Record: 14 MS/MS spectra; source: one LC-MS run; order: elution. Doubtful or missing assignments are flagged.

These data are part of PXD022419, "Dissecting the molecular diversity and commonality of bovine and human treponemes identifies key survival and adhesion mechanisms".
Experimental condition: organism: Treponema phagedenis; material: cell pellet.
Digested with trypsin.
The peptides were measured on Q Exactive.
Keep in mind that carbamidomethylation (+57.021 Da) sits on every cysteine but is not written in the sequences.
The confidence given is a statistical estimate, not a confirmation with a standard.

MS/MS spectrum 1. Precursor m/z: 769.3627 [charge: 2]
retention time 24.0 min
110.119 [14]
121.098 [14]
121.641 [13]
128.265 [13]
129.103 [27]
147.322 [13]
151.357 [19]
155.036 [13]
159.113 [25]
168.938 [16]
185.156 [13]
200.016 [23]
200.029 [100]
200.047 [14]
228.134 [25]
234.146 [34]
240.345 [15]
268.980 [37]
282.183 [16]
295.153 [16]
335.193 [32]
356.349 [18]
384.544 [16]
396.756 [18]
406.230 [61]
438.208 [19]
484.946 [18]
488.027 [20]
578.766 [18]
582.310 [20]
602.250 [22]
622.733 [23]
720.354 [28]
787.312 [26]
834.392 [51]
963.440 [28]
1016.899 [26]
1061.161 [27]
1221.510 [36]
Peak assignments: y1-H2O (129.10), y2 (234.15), b3-H2O (282.18), y3 (335.19), y4 (406.23), y7 (720.35), y8 (834.39), y9 (963.44), y11-NH3 (1221.51)
Putative peptide: LSVQM(ox)ENGQEATSK (confidence 90%)
Mods: oxidation on M5
Elemental formula: C61H104N18O26S
Theoretical neutral mass: 1536.7090 Da
Intensity explained: 32%
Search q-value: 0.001
Order not fixed by the main ion series: L1-M5, G8-E10, S13-K14

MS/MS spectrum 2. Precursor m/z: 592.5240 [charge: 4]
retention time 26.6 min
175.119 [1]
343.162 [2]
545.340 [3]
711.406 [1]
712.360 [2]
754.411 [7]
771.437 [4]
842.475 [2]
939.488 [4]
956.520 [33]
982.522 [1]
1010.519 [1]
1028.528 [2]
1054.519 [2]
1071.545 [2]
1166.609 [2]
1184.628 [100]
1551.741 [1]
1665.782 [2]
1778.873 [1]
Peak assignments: y13 (1551.74), y14 (1665.78), y15 (1778.87)
Putative peptide: AGSEDELNTEEEKKTAEETEK (confidence 60%)

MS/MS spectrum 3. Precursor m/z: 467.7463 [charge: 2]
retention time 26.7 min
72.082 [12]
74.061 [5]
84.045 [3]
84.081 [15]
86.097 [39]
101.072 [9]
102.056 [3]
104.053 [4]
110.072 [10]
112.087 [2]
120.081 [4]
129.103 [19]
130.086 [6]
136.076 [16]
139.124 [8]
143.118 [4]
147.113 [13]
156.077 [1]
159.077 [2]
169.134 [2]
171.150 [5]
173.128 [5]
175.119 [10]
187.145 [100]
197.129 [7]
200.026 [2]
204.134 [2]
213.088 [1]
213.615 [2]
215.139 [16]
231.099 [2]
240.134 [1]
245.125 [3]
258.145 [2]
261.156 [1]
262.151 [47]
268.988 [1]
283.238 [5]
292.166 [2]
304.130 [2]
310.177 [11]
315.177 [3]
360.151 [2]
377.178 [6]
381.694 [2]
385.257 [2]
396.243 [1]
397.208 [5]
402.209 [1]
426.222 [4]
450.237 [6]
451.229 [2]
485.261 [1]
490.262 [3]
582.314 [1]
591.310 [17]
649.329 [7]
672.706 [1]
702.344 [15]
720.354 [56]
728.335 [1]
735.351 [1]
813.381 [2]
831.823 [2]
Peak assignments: a1 (74.06), E-H2O immonium (84.05), L/I immonium (86.10), E immonium (102.06), R-NH3 immonium (112.09), y1 (175.12), a2 (187.15), b2-H2O (197.13), ET-H2O internal (213.09), b2 (215.14), ET internal (231.10), y2-NH3 (245.13), y2 (262.15), y3-NH3 (360.15), y3 (377.18), y4 (490.26), y5 (591.31), y6-H2O (702.34), y6 (720.35)
Putative peptide: TIETIDSR (confidence 99%)
Mods: none
Elemental formula: C38H67N11O16
Theoretical neutral mass: 933.4767 Da
Intensity explained: 62%
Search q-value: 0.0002
Source protein: Threonylcarbamoyladenosine tRNA methylthiotransferase MtaB (mtaB, A0A0B7GZC5)
Order not fixed by the main ion series: T1-I2

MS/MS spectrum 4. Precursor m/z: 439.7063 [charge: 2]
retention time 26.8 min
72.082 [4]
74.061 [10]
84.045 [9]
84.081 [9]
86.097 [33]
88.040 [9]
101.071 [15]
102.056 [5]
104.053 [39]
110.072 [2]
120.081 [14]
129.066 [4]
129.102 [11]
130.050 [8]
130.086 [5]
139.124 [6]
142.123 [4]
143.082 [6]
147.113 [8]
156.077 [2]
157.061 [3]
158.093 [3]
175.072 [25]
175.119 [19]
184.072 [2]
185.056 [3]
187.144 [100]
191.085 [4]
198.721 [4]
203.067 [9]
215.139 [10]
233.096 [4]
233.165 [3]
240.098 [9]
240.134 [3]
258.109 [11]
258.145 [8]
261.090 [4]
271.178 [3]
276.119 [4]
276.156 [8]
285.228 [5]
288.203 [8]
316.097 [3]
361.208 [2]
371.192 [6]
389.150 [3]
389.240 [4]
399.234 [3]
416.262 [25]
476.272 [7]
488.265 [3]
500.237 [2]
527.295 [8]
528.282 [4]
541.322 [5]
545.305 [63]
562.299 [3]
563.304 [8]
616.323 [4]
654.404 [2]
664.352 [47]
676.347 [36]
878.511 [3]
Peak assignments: E-H2O immonium (84.05), L/I immonium (86.10), a1 (88.04), Q immonium (101.07), E immonium (102.06), M immonium (104.05), y1-NH3 (158.09), a2 (175.07), y1 (175.12), b2-H2O (185.06), b2 (203.07), ME-CO internal (233.10), EQ-H2O internal (240.10), EQ internal (258.11), ME internal (261.09), y2-NH3 (271.18), y2 (288.20), b3-H2O (316.10), EQI internal (371.19), MEQ internal (389.15), y3-NH3 (399.23), y3 (416.26), y4-H2O (527.30), y4-NH3 (528.28), y4 (545.31), y5 (676.35)
Putative peptide: DSMEQIR (confidence 99%)
Mods: none
Elemental formula: C34H59N11O14S
Theoretical neutral mass: 877.3964 Da
Intensity explained: 51%
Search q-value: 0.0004
Source protein: Glycine--tRNA ligase (glyQS, A0A0B7GZ58)
Order not fixed by the main ion series: D1-S2
Likely co-fragmented peptide: TITSSLEK (2+), giving y1 (147.11), b2 (215.14), y2 (276.16), y3 (389.24), y4 (476.27), y5 (563.30), y6 (664.35)

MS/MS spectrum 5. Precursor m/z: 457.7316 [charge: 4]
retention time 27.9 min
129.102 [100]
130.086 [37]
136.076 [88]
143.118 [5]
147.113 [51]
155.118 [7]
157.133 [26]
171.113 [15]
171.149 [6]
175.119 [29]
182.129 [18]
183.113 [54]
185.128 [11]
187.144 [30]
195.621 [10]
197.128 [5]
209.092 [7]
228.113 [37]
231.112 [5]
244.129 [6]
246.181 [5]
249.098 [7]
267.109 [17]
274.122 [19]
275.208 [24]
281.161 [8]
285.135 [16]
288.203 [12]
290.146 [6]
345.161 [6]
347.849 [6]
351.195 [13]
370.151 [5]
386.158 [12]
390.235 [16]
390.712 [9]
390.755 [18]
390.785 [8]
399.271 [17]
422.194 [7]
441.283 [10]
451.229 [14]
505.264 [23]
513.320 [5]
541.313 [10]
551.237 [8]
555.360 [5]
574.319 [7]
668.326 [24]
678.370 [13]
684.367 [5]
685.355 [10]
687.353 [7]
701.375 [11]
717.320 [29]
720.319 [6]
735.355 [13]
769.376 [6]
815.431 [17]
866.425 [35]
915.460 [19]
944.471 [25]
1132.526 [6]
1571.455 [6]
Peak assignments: y1-H2O (129.10), y1-NH3 (130.09), Y immonium (136.08), y1 (147.11), y3^2 (195.62), y4-H2O^2 (244.13), y2 (275.21), b3-H2O (281.16), y3 (390.24), FHH internal (422.19), y4 (505.26), b5-H2O (541.31), FHHE internal (551.24), y5 (668.33), b6-H2O (678.37), PTYDDK internal (720.32), y6 (769.38), b7-H2O (815.43), y7 (866.43), b8-H2O (944.47), y9 (1132.53)
Putative peptide: QVALFHHEPTYDDKK (confidence 99%)
Mods: none
Elemental formula: C83H122N22O25
Theoretical neutral mass: 1826.8951 Da
Intensity explained: 48%
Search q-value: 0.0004
Source protein: MBL fold metallo-hydrolase (FUT82_13275, A0A0B7GRV1)
Order not fixed by the main ion series: Q1-H6, H7-E8

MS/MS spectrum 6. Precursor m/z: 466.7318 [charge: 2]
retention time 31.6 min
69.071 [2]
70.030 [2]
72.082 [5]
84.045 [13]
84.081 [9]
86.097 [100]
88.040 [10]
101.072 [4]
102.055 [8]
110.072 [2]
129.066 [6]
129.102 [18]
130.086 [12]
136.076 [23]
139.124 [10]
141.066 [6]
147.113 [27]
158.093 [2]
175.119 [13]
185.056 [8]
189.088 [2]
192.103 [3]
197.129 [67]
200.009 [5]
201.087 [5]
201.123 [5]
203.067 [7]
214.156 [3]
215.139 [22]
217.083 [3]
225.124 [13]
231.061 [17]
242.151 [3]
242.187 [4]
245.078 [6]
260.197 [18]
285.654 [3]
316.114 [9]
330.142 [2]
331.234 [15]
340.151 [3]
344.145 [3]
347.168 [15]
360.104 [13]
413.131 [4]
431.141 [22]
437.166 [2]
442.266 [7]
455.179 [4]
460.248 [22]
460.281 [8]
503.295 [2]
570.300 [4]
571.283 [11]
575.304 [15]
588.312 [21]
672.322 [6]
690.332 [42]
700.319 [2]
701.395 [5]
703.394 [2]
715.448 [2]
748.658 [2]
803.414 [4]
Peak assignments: E-H2O immonium (84.05), K-NH3 immonium (84.08), L/I immonium (86.10), D immonium (88.04), a1 (102.06), y1-H2O (129.10), y1-NH3 (130.09), y1 (147.11), a2 (217.08), y2-H2O (242.19), b2 (245.08), y2 (260.20), DEA internal (316.11), y3 (331.23), b3-H2O (340.15), DLD internal (344.15), y4-H2O (442.27), b4-H2O (455.18), y4 (460.28), y5 (575.30), y7 (803.41)
Putative peptide: EDLDEAIK (confidence 99%)
Mods: none
Elemental formula: C39H65N9O17
Theoretical neutral mass: 931.4498 Da
Intensity explained: 41%
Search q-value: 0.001
Source protein: ABC transporter ATP-binding protein (FUT82_14285, A0A0B7GS33)
Order not fixed by the main ion series: none

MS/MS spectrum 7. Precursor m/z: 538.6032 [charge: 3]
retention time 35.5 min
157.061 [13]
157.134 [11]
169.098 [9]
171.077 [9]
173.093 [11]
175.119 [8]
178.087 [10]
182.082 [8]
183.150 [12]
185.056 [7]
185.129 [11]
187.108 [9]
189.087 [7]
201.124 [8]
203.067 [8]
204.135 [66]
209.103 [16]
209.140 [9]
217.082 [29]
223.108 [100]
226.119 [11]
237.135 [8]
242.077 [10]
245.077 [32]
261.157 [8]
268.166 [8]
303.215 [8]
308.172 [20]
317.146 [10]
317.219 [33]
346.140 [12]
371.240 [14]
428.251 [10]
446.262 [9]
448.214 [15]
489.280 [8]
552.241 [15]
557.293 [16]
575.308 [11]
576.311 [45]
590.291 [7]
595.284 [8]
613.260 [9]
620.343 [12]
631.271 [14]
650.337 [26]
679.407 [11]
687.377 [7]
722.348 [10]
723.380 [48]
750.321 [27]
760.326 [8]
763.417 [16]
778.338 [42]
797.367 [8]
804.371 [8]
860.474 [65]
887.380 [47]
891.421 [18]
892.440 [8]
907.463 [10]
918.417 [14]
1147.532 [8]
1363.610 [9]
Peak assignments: b2-NH3 (169.10), y2 (303.22), y4 (489.28), y5 (576.31), b6-H2O (613.26), b6 (631.27), y6 (723.38), b7-H2O (760.33), b7 (778.34), b8 (891.42)
Putative peptide: KGNDESFLFSADRK (confidence 90%)
Mods: none
Elemental formula: C70H108N20O24
Theoretical neutral mass: 1612.7845 Da
Intensity explained: 19%
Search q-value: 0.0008
Order not fixed by the main ion series: K1-S6, A11-D12, R13-K14
Likely co-fragmented peptide: SYDTFLHCGNSANK (3+), giving y2 (261.16), y6 (590.29), y7 (750.32), y8 (887.38), y10 (1147.53), y12 (1363.61)

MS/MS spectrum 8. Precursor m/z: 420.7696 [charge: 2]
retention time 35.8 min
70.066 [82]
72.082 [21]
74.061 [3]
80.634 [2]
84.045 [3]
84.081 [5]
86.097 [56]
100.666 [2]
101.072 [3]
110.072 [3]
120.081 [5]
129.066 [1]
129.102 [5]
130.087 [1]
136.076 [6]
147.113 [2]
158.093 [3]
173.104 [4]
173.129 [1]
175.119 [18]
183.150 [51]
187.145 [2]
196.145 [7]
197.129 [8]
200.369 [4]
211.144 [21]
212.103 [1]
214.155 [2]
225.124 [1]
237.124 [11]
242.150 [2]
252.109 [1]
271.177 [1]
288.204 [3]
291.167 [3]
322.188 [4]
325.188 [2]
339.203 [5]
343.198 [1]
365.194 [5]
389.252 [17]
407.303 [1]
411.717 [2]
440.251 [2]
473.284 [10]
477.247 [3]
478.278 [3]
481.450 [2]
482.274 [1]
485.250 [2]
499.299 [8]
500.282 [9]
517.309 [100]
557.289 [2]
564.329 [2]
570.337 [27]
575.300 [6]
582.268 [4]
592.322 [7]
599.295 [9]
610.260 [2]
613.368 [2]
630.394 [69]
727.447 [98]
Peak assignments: P immonium (70.07), T immonium (74.06), Q-NH3 immonium (84.05), L/I immonium (86.10), Q immonium (101.07), y1-NH3 (158.09), y1 (175.12), a2 (183.15), b2 (211.14), IQ-CO internal (214.16), IQ internal (242.15), y2-NH3 (271.18), y2 (288.20), IQT-H2O internal (325.19), PIQ internal (339.20), IQT internal (343.20), y3 (389.25), PIQT internal (440.25), y4-H2O (499.30), y4-NH3 (500.28), y4 (517.31), y5-NH3 (613.37), y5 (630.39), y6 (727.45)
Putative peptide: LPIQTIR (confidence 99%)
Mods: none
Elemental formula: C38H69N11O10
Theoretical neutral mass: 839.5229 Da
Intensity explained: 74%
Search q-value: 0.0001
Source protein: Alpha/beta hydrolase (FUT82_04510, A0A0B7GWL1)
Order not fixed by the main ion series: none

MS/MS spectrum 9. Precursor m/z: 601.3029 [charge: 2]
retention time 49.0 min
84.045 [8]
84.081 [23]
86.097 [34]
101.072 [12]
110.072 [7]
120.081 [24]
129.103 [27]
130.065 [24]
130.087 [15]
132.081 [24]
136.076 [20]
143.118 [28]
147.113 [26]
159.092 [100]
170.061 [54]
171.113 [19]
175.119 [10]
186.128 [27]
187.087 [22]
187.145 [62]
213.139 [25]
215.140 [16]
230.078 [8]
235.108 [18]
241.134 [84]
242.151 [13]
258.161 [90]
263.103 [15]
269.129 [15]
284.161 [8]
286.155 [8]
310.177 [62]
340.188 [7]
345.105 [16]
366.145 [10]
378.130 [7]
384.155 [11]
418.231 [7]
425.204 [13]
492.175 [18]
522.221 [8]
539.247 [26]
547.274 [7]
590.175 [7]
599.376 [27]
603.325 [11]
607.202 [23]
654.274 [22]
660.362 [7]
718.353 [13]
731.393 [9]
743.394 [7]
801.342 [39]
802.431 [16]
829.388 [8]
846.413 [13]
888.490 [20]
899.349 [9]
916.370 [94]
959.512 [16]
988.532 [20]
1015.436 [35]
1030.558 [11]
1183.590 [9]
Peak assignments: E-H2O immonium (84.05), L/I immonium (86.10), a1 (101.07), W immonium (159.09), y1 (175.12), y4 (603.33), y5 (718.35), y6-NH3 (829.39), y6 (846.41)
Putative peptide: QNIQDELWR (confidence 90%)
Mods: none
Elemental formula: C52H80N16O17
Theoretical neutral mass: 1200.5887 Da
Intensity explained: 14%
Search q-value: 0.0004
Source protein: 4-alpha-glucanotransferase (FUT82_07830, A0A0B7GU09)
Order not fixed by the main ion series: Q1-I3, E6-W8
Likely co-fragmented peptide: WVDFDNDYK (2+), giving y1 (147.11), b2 (286.16), y2 (310.18), y3 (425.20), y4 (539.25), y5 (654.27), y6 (801.34), y7 (916.37), y8 (1015.44)

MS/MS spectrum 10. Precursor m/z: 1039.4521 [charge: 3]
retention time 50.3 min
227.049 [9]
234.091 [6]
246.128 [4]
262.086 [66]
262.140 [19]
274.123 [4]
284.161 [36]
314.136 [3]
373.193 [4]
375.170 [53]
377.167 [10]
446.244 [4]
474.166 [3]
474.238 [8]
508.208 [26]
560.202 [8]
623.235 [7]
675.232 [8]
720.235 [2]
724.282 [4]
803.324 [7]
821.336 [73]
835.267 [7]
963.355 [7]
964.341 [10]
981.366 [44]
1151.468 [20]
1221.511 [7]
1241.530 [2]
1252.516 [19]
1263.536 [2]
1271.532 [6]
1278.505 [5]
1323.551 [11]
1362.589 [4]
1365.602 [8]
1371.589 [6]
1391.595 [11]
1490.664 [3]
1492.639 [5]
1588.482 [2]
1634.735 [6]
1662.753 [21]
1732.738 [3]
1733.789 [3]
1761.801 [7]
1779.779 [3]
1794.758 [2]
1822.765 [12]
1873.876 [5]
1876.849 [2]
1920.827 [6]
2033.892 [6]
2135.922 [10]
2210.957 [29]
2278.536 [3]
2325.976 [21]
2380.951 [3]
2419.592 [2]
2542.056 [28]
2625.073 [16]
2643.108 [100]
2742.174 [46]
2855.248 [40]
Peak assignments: a2 (234.09), CL-CO internal (246.13), b2 (262.09), y2 (262.14), CL internal (274.12), PTD internal (314.14), CLV internal (373.19), b3 (375.17), y3 (377.17), a4 (446.24), CPTD internal (474.17), b4 (474.24), y4 (508.21), PTDMD internal (560.20), y5 (623.24), PTDMDD internal (675.23), y6 (724.28), y7-H2O (803.32), y7 (821.34), y8-H2O (963.36), y8-NH3 (964.34), y8 (981.37), y10 (1151.47), y11 (1252.52), y22^2 (1271.53), y24-H2O^2 (1362.59), y12 (1365.60), y24^2 (1371.59), y15 (1779.78), y19 (2210.96), y20 (2325.98), y22 (2542.06), y23-H2O (2625.07), y23 (2643.11), y24 (2742.17)
Putative peptide: TCLVTTDDTSENREELTGICPTDMDDK (confidence 99%)
Mods: only the fixed ones
Elemental formula: C123H202N34O54S3
Theoretical neutral mass: 3115.3268 Da
Intensity explained: 75%
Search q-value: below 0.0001
Source protein: L-ascorbate 6-phosphate lactonase (ulaG, A0A0B7GSZ2)
Order not fixed by the main ion series: T1-C2, T6-D7, T9-N12, R13-E15, G18-I19, D26-K27

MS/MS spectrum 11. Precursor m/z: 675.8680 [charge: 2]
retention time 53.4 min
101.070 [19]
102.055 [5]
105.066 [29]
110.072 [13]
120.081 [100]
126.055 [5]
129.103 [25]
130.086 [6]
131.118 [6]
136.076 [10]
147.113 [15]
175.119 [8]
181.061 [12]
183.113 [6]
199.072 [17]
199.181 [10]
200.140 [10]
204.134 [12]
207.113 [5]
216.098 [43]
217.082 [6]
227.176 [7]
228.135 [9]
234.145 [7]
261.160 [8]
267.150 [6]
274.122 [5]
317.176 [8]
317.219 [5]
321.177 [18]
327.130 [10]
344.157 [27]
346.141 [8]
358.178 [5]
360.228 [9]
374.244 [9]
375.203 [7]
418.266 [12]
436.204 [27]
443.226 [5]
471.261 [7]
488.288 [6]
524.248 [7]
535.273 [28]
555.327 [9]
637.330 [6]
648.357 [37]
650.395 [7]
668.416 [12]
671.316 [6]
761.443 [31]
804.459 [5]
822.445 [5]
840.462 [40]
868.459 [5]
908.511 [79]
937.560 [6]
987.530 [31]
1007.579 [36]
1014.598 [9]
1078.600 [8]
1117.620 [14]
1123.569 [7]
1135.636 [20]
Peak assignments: Q immonium (101.07), F immonium (120.08), y1-H2O (129.10), y1-NH3 (130.09), y1 (147.11), b2-NH3 (199.07), LL-CO internal (199.18), QV-CO internal (200.14), b2 (216.10), LL internal (227.18), QV internal (228.14), y2 (234.15), FL internal (261.16), y3 (321.18), b3-NH3 (327.13), b3 (344.16), VFL internal (360.23), FLL internal (374.24), QVF internal (375.20), y4 (436.20), b4 (443.23), QVFL internal (488.29), y5 (535.27), y6 (648.36), y7 (761.44), y8 (908.51), y9 (1007.58), y10-H2O (1117.62), y10 (1135.64)
Putative peptide: SQQVFLLVDSSK (confidence 99%)
Mods: none
Elemental formula: C60H99N15O20
Theoretical neutral mass: 1349.7191 Da
Intensity explained: 65%
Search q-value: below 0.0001
Order not fixed by the main ion series: S1-Q2

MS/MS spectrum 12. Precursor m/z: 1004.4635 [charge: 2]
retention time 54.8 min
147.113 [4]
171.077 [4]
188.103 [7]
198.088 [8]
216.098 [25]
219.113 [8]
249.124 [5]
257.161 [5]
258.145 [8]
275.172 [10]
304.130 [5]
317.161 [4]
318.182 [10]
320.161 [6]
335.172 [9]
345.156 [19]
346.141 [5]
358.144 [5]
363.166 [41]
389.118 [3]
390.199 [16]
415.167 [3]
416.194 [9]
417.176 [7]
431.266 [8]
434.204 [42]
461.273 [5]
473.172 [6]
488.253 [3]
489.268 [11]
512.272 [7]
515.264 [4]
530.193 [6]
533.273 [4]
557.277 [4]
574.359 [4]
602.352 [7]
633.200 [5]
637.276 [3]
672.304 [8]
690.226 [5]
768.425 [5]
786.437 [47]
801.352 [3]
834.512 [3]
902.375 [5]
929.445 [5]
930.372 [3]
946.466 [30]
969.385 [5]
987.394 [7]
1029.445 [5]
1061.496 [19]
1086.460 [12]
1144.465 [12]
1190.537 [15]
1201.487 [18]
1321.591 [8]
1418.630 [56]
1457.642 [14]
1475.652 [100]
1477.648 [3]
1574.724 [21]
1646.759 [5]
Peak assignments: y1 (147.11), a2 (188.10), b2-H2O (198.09), b2 (216.10), FA internal (219.11), TF internal (249.12), y2-H2O (257.16), y2-NH3 (258.15), y2 (275.17), FAV internal (318.18), TFA internal (320.16), a3 (335.17), b3-H2O (345.16), b3-NH3 (346.14), PME internal (358.14), b3 (363.17), y3 (390.20), GPME internal (415.17), b4-H2O (416.19), b4-NH3 (417.18), b4 (434.20), PMED internal (473.17), y4 (489.27), PSLVD internal (512.27), b5-H2O (515.26), b5 (533.27), y5 (602.35), PMEDC internal (633.20), y7-H2O (768.43), y7 (786.44), y8-NH3 (929.45), y8 (946.47), y9 (1061.50), y10 (1190.54), y12 (1418.63), y13-H2O (1457.64), y13 (1475.65), y14 (1574.72)
Putative peptide: NTFAVGPMEDCPSLVDQK (confidence 99%)
Mods: only the fixed ones
Elemental formula: C85H134N22O30S2
Theoretical neutral mass: 2006.9078 Da
Intensity explained: 80%
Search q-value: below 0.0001
Source protein: Aspartate--tRNA ligase (aspS, A0A0B7GXJ0)
Order not fixed by the main ion series: N1-T2, P7-M8, P12-S13

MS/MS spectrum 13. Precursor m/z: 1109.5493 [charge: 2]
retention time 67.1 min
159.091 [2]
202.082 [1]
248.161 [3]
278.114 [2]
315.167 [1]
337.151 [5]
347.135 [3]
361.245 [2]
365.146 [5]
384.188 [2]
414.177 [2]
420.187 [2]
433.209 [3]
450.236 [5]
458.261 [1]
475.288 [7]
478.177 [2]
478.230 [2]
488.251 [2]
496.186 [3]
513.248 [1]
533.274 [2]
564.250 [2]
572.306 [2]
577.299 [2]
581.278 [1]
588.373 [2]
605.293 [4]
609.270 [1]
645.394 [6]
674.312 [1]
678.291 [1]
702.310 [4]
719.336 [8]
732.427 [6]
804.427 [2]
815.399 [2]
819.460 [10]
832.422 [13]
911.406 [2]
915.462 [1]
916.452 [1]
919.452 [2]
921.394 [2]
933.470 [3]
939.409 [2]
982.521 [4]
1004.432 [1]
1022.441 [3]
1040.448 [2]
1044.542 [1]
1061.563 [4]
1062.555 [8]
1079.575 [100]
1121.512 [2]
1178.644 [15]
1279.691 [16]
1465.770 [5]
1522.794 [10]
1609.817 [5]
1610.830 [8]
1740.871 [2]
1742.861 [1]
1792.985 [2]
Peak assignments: W immonium (159.09), SGG internal (202.08), y2 (248.16), GGY internal (278.11), b4 (315.17), y3 (361.25), SGGY internal (365.15), a5 (450.24), y4-NH3 (458.26), y4 (475.29), b5 (478.23), a6 (581.28), y5 (588.37), PYSSGL internal (605.29), b6 (609.27), y6 (645.39), b7-H2O (678.29), y7 (732.43), y8 (819.46), a9 (911.41), b9-H2O (921.39), b9 (939.41), y9 (982.52), b10-H2O (1022.44), b10 (1040.45), y10-H2O (1061.56), y10-NH3 (1062.56), y10 (1079.58), b11-H2O (1121.51), y11 (1178.64), y12 (1279.69), y13 (1465.77), y14 (1522.79), y15 (1609.82), y15 isotope (1610.83), y16 (1740.87)
Putative peptide: LSGGYMSGWTVPYSSGLNITK (confidence 99%)
Mods: none
Elemental formula: C100H152N24O31S
Theoretical neutral mass: 2217.0776 Da
Intensity explained: 77%
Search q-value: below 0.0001
Order not fixed by the main ion series: L1-G4, T20-K21

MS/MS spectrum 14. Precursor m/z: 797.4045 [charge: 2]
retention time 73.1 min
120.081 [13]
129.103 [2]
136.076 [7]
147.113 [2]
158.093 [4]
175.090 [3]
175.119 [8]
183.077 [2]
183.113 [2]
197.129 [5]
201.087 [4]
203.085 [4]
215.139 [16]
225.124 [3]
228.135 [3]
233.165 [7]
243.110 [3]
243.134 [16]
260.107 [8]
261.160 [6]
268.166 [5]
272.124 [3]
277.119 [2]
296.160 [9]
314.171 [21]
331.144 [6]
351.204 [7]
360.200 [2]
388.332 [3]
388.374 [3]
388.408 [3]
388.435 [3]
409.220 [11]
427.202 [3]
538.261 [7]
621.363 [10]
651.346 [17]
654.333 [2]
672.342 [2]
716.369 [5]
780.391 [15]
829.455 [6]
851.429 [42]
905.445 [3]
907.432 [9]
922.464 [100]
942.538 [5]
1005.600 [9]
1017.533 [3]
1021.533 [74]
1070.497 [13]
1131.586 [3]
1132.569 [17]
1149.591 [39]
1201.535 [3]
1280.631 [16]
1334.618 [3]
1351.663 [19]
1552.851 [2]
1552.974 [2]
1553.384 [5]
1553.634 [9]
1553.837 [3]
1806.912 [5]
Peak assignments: F immonium (120.08), y1-NH3 (158.09), AM-CO internal (175.09), y1 (175.12), AE-H2O internal (183.08), AE internal (201.09), AM internal (203.09), a2 (215.14), b2-H2O (225.12), QV internal (228.14), b2 (243.13), MQ internal (260.11), AAE internal (272.12), b3-H2O (296.16), b3 (314.17), AMQ internal (331.14), y3 (409.22), b4-H2O (427.20), y4 (538.26), y5 (651.35), b6-H2O (654.33), b6 (672.34), y6 (780.39), y7 (851.43), y8-NH3 (905.45), y8 (922.46), y9 (1021.53), y10-H2O (1131.59), y10-NH3 (1132.57), y10 (1149.59), y11 (1280.63), y12 (1351.66)
Putative peptide: ELAMQVAAEIESFR (confidence 99%)
Mods: none
Elemental formula: C69H112N18O23S
Theoretical neutral mass: 1592.7868 Da
Intensity explained: 76%
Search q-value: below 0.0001
Order not fixed by the main ion series: E1-L2, S12-F13